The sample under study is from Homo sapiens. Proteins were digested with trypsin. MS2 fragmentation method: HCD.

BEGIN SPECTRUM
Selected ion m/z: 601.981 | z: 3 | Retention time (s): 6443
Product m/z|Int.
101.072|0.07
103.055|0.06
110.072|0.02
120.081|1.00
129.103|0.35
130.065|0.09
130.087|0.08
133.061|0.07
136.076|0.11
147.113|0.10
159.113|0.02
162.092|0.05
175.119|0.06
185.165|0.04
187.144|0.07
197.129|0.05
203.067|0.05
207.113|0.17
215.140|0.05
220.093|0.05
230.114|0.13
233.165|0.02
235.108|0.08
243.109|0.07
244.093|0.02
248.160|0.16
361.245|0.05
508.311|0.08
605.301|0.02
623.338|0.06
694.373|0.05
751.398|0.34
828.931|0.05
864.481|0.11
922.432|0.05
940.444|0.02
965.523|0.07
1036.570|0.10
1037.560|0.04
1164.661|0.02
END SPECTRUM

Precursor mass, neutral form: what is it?
1802.921 Da, calculated as (m/z − 1.00728) × 3.

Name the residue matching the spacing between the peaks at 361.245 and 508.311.
The spacing comes out at 147.066. That corresponds to phenylalanine (F), residue mass 147.068.

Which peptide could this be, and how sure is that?
- FSNQYKATIGADFLTK (prob. 0.99)

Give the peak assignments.
101.07 (immonium Q); 120.08 (immonium F); 129.10 (y1-H2O); 130.09 (y1-NH3); 136.08 (immonium Y); 147.11 (y1); 187.14 (int TI-CO); 197.13 (int TI-H2O); 207.11 (a2); 215.14 (int TI); 235.11 (b2); 243.11 (int NQ); 244.09 (int GAD); 248.16 (y2); 361.25 (y3); 508.31 (y4); 623.34 (y5); 694.37 (y6); 751.40 (y7); 828.93 (y15++); 864.48 (y8); 922.43 (b8-H2O); 940.44 (b8); 965.52 (y9); 1036.57 (y10); 1164.66 (y11)

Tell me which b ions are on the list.
b2 and b8.

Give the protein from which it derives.
Ras-related protein Rab-7a (RAB7A, P51149), residues 33 to 48.

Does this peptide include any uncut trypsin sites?
The chain stayed uncut after K6, which makes 1.